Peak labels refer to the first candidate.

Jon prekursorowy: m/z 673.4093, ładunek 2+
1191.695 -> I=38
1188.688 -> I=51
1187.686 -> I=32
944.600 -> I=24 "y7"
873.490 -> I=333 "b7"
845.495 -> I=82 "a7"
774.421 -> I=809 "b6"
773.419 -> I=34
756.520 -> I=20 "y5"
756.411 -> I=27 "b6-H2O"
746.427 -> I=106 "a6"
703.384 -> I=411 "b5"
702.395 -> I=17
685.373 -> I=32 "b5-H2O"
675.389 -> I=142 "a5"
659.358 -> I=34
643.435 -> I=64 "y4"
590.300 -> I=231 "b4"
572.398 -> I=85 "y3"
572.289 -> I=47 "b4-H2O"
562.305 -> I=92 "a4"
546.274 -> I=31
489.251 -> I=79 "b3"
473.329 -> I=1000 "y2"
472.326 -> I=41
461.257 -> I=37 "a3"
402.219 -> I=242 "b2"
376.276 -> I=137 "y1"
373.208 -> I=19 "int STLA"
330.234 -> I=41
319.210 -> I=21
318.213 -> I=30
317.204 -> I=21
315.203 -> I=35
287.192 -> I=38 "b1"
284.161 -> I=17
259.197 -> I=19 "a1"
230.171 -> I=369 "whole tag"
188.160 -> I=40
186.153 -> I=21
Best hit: [TMT6plex]-GN[Deamidated]STLAVPK[TMT6plex], high
PTMs: a TMT 6/10/11-plex tag on the N-terminus, deamidation on N2 and a TMT 6/10/11-plex tag on K9; Formula: C54[13C]8H106N12[15N]2O18; Monoisotopic mass: 1344.8019 Da; Precursor mass error: +1.6 ppm; Matched intensity: 90%; Observed mass: 1344.804 Da; Residues whose order the peaks leave open: none

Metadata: The sample was prepared from Mus musculus. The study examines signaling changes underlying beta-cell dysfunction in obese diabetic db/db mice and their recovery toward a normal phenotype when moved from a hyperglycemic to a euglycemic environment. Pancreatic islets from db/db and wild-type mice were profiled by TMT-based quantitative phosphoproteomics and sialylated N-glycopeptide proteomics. Recorded for this sample: strain: C57BL/6J; material: pancreatic islets.